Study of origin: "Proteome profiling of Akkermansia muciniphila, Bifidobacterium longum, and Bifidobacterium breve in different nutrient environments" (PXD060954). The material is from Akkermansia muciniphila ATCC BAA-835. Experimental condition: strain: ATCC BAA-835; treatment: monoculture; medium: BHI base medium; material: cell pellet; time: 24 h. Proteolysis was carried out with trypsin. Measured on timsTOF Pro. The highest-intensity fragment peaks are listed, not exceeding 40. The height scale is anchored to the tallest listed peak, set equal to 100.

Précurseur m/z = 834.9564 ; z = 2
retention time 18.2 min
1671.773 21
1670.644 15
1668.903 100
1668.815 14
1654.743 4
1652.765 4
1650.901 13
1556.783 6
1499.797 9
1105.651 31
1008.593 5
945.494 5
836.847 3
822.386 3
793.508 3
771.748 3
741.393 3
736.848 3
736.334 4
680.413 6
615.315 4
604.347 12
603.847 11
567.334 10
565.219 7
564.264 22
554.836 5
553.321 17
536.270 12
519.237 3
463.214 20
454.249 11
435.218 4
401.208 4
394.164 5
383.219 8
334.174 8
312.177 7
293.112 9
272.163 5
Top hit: GIYETPGGTILLAAHR
Estimated probability: 99%
Theoretical neutral mass: 1667.8995 Da | Precursor mass error: -0.8 ppm | Intensity explained: 65% | Cleavages seen: 10 of 15 | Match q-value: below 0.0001 | Taxon: Akkermansia muciniphila | Neutral mass: 1667.898 Da | Residues whose order the peaks leave open: G1-Y3, G7-T9, H15-R16
Fragment annotation:
y2 +HR: 312.177
y3 +A: 383.219
y4 +A: 454.249
y5 +L: 567.334
y6 +L: 680.413
y7 +I: 793.508
y10 +GGT: 1008.593
y11 +P: 1105.651
y11 2+: 553.321
y12 2+ +T: 603.847
b3 +GIY: 334.174
b4 +E: 463.214
b5 +T: 564.264
y14-NH3 2+: 741.393
a5: 536.270
precursor: 1668.903
y12 2+ isotope: 604.347